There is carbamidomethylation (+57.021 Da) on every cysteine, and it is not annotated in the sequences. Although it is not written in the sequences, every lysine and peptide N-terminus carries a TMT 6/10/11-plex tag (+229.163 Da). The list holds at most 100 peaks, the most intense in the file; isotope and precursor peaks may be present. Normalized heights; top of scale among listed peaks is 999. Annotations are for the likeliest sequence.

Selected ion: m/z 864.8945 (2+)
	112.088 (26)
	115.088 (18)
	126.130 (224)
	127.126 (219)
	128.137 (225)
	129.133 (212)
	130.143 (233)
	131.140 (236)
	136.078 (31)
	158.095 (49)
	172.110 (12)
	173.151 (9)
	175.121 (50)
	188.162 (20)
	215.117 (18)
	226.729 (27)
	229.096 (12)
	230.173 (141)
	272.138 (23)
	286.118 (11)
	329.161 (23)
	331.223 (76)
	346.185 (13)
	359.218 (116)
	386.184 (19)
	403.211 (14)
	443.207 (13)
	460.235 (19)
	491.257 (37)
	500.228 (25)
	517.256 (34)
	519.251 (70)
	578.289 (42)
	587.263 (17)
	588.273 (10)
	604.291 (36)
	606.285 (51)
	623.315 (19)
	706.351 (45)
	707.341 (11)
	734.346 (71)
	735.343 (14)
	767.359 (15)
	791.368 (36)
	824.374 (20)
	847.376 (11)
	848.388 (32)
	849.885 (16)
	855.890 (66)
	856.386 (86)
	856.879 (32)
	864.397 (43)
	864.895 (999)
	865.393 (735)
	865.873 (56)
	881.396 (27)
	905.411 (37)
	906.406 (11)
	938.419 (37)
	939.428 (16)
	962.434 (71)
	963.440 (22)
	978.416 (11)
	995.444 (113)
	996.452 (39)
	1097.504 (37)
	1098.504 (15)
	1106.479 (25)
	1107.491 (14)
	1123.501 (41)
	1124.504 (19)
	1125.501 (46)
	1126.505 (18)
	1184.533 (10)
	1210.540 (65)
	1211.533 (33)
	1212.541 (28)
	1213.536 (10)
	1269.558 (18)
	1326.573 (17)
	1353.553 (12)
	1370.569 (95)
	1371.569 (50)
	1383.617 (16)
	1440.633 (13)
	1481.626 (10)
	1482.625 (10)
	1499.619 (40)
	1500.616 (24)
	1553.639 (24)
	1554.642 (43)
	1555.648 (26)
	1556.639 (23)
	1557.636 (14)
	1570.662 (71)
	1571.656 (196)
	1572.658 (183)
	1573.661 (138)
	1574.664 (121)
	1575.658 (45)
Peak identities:
| m/z | ion |
|---|---|
| 175.121 | y1+ |
| 346.185 | y4+ |
| 403.211 | y5+ |
| 460.235 | y6+ |
| 517.256 | y7+ |
| 604.291 | y8+ |
| 767.359 | y9+ |
| 824.374 | y10+ |
| 881.396 | y11+ |
| 938.419 | y12+ |
| 995.444 | y13+ |
| 1123.501 | y14+ |
| 1210.540 | y15+ |
| 1370.569 | y16+ |
| 359.218 | b1+ |
| 519.251 | b2+ |
| 606.285 | b3+ |
| 734.346 | b4+ |
| 791.368 | b5+ |
| 848.388 | b6+ |
| 905.411 | b7+ |
| 962.434 | b8+ |
| 1125.501 | b9+ |
| 1269.558 | b11+ |
| 1326.573 | b12+ |
| 1383.617 | b13+ |
| 1440.633 | b14+ |
| 158.095 | y1-NH3+ |
| 215.117 | y2-NH3+ |
| 272.138 | y3-NH3+ |
| 329.161 | y4-NH3+ |
| 386.184 | y5-NH3+ |
| 443.207 | y6-NH3+ |
| 500.228 | y7-NH3+ |
| 587.263 | y8-NH3+ |
| 978.416 | y13-NH3+ |
| 1106.479 | y14-NH3+ |
| 1353.553 | y16-NH3+ |
| 331.223 | a1+ |
| 491.257 | a2+ |
| 578.289 | a3+ |
| 706.351 | a4+ |
| 1097.504 | a9+ |
| 855.890 | p-H2O++ |
| 856.386 | p-NH3++ |
| 864.895 | p++ |
| 229.096 | internal GGGG |
| 112.088 | Imm-R-NH3 |
| 136.078 | Imm-Y |
| 230.173 | intact tag |
| 126.130 | reporter ion |
| 127.126 | reporter ion |
| 128.137 | reporter ion |
| 129.133 | reporter ion |
| 130.143 | reporter ion |
| 131.140 | reporter ion |
| 588.273 | y8-NH3+ M+1 |
| 735.343 | b4+ M+1 |
| 856.879 | p-NH3++ M+1 |
| 865.393 | p++ M+1 |
| 906.406 | b7+ M+1 |
| 939.428 | y12+ M+1 |
| 963.440 | b8+ M+1 |
| 996.452 | y13+ M+1 |
| 1098.504 | a9+ M+1 |
| 1107.491 | y14-NH3+ M+1 |
| 1124.504 | y14+ M+1 |
| 1126.505 | b9+ M+1 |
| 1211.533 | y15+ M+1 |
| 1212.541 | y15+ M+2 |
| 1213.536 | y15+ M+3 |
| 1371.569 | y16+ M+1 |
Putative IDs: {"ECSQGGGGYSGGGGGGR": 0.99}
Calculated mass: 1727.7484 Da; Precursor mass error: +15.0 ppm; Matched intensity: 82%; Order not shown by the fragments: none

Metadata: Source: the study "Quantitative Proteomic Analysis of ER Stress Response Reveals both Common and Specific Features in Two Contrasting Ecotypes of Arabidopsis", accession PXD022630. The biological source of the sample is Arabidopsis thaliana. Recorded for this sample: material: whole seedlings. Proteins were digested with trypsin. Instrument used: Q Exactive. Fragmentation used: HCD.